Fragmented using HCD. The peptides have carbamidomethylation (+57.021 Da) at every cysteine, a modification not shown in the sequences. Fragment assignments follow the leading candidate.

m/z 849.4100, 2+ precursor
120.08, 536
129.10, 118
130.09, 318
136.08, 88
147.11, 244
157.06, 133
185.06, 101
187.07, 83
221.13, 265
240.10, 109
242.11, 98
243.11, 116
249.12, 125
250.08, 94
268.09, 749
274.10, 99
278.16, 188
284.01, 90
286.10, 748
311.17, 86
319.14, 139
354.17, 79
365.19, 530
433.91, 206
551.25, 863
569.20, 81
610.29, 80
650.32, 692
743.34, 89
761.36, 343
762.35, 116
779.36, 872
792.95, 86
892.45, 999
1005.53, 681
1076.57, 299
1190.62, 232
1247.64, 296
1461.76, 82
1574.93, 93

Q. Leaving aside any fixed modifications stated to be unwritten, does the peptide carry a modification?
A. No, none.

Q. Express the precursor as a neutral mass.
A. Using (m/z − 1.00728) × 2, the mass is 1696.805 Da.

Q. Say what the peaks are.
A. y1 +K (147.11) | y2 +M (278.16) | y3 +S (365.19) | y5 +GE (551.25) | y6 +V (650.32) | y7 +E (779.36) | y8 +I (892.45) | y9 +L (1005.53) | y10 +A (1076.57) | y11 +N (1190.62) | y12 +G (1247.64) | y1-H2O (129.10) | y1-NH3 (130.09) | y7-H2O (761.36) | b2-H2O (185.06) | b3-H2O (286.10) | internal-GE (187.07) | internal-TF-CO (221.13) | internal-GNA (243.11) | internal-TF (249.12) | internal-GES (274.10) | internal-FGN (319.14) | immonium F (120.08)

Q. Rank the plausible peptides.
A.
1) DSTFGNALIEVGESMK (near certain)

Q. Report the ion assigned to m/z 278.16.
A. Ion: y2. m/z: 278.16. Corresponds to the last 2 residues (MK), charge 1+.

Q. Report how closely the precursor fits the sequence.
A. Calculated m/z: 849.4062; error: +4.5 ppm.

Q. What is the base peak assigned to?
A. That's y8 at m/z 892.45, in other words the last 8 residues (IEVGESMK), charge 1+.